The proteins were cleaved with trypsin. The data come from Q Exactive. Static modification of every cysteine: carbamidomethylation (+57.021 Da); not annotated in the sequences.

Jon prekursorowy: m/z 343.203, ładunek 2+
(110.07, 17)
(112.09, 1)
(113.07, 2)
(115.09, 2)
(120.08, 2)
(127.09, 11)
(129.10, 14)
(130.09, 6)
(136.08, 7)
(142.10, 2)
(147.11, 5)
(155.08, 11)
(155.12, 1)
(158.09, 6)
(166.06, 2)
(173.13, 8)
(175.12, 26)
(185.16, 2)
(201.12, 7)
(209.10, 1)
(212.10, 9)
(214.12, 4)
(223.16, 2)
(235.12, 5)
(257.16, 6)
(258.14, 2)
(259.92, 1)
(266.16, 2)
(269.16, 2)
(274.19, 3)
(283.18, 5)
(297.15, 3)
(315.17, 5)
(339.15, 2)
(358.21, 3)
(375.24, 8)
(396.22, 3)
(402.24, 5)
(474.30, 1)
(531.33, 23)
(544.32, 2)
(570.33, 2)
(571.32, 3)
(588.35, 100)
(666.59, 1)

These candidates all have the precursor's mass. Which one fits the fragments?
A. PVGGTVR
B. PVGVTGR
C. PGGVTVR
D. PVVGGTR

C; PGGVTVR. Count of matched b and y ions: 4 for A, 2 for B, 8 for C and 2 for D.

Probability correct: 99%
Explained peaks: 175.12 y1 +R, 274.19 y2 +V, 375.24 y3 +T, 474.30 y4 +V, 531.33 y5 +G, 588.35 y6 +G, 155.08 b2 +PG, 212.10 b3 +G, 158.09 y1-NH3, 257.16 y2-NH3, 358.21 y3-NH3, 570.33 y6-H2O, 571.32 y6-NH3, 127.09 a2, 173.13 VT-CO internal, 201.12 VT internal, 214.12 GGV internal, 258.14 GVT internal, 315.17 GGVT internal, 112.09 imm(R-NH3)